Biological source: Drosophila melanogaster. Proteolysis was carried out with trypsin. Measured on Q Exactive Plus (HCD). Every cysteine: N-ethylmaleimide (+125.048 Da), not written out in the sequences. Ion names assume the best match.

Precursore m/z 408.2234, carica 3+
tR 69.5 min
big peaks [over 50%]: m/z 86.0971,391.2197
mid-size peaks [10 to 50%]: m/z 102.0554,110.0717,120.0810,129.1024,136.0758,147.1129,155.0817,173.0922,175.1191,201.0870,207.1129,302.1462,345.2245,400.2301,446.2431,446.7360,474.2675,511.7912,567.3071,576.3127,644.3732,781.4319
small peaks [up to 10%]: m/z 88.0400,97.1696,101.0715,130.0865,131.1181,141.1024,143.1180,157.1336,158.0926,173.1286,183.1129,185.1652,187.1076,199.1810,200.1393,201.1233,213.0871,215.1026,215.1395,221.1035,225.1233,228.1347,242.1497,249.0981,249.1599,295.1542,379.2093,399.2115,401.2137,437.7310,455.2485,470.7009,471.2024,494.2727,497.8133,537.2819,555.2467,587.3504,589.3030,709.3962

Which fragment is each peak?
y1 175.1191
y3 345.2245
y4 474.2675
y5 587.3504
y6 644.3732
y7 781.4319
y7^2 391.2197
y8^2 455.2485
y9^2 511.7912
y10^2 576.3127
b2 201.0870
y1-17 158.0926
y8-18^2 446.2431
y8-17^2 446.7360
y10-18^2 567.3071
a2 173.0922
int(LQ) 242.1497
int(LQH) 379.2093
immonium L/I 86.0971
immonium Q 101.0715
immonium E 102.0554
immonium H 110.0717

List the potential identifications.
AQ(+0.98)LQHGLEAVR
ID confidence: 99%

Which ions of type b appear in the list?
b2.

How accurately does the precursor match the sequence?
Against the calculated m/z of 408.2228, the error is +1.5 ppm.

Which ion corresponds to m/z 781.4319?
m/z: 781.4319 | Ion: y7 | Description: the last 7 residues (HGLEAVR), charge 1+

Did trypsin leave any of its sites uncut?
No, none.